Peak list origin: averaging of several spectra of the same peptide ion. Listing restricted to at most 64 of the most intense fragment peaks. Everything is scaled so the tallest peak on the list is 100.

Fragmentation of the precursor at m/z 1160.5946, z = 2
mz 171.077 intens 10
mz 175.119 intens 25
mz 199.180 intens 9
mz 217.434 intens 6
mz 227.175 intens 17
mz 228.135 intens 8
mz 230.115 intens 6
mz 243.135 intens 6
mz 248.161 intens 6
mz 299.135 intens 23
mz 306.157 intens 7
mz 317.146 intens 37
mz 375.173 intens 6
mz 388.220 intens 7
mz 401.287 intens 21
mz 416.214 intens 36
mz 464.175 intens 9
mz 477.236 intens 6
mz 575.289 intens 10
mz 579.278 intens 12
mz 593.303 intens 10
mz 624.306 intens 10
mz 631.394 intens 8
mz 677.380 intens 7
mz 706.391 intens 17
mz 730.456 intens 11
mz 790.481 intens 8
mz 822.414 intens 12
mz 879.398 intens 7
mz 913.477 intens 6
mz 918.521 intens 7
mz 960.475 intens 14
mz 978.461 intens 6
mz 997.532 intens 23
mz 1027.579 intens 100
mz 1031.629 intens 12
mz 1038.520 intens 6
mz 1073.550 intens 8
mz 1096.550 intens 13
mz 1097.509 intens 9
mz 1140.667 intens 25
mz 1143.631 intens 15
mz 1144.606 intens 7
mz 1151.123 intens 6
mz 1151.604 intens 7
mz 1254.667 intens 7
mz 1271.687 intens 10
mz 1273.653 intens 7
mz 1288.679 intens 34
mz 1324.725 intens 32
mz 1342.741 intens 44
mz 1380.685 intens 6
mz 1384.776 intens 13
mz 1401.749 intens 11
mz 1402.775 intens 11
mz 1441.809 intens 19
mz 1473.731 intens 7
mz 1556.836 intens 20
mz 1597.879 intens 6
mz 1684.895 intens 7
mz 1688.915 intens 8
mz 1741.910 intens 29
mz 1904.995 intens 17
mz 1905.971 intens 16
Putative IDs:
#1 STQVYGQDVWL[Oxidation]PAETLDLIR (99%)
Modifications: oxidation on L11 | Bond coverage: 11 of 19 | Species: Escherichia coli | Residues whose order the peaks leave open: S1-Q3, W10-L11, P12-E14, T15-D17
What each peak is: 1027.579 -> y9; 1342.741 -> y11; 317.146 -> b3; 416.214 -> b4; 1324.725 -> y11-H2O; 1741.910 -> y15; 175.119 -> y1; 299.135 -> b3-H2O; 401.287 -> y3; 1556.836 -> y13; 1441.809 -> y12; 1904.995 -> y16; 227.175 -> int(LI); 1905.971 -> y16 13C; 579.278 -> b5; 730.456 -> y6; 171.077 -> b2-H2O; 464.175 -> int(YGQD); 199.180 -> int(LI-CO); 228.135 -> int(QV); 1151.604 -> p-H2O^2; 388.220 -> a4; 879.398 -> b8; 1684.895 -> y14; 978.461 -> b9; 230.115 -> int(TQ)

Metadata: Source species: Escherichia coli. Fragmentation technique: HCD.